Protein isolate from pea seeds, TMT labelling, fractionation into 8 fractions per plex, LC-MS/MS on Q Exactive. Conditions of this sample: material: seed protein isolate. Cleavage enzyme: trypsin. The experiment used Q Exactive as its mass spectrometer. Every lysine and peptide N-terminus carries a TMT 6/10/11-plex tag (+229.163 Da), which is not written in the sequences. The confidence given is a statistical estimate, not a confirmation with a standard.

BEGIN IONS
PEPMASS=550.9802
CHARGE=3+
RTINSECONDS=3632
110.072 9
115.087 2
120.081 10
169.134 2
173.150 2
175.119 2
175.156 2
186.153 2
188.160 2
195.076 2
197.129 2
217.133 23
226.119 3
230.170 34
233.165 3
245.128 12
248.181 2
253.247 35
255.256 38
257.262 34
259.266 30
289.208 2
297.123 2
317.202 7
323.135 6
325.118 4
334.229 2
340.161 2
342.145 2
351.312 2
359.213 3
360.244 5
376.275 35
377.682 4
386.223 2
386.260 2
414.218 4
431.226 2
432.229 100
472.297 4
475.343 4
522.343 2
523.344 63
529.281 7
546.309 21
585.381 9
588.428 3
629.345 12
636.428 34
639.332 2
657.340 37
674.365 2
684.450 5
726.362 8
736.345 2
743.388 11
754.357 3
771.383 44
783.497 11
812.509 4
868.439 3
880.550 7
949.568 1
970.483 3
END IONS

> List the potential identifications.
SDPQNPFIFK
Probability correct: 99%

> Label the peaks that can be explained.
- Imm-F, 120.081
- int. PF-CO, 217.133
- int. PQ, 226.119
- intact tag, 230.170
- int. PF, 245.128
- a1, 289.208
- b1, 317.202
- int. PQN, 340.161
- y1, 376.275
- b2-H2O, 414.218
- b2, 432.229
- y2, 523.344
- b3, 529.281
- a4, 629.345
- y3, 636.428
- b4-H2O, 639.332
- b4, 657.340
- a5, 743.388
- b5-NH3, 754.357
- b5, 771.383
- y4, 783.497
- b6, 868.439
- y5, 880.550

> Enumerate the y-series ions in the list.
y1, y2, y3, y4 and y5.

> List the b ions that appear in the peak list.
b1, b2, b3, b4, b5 and b6.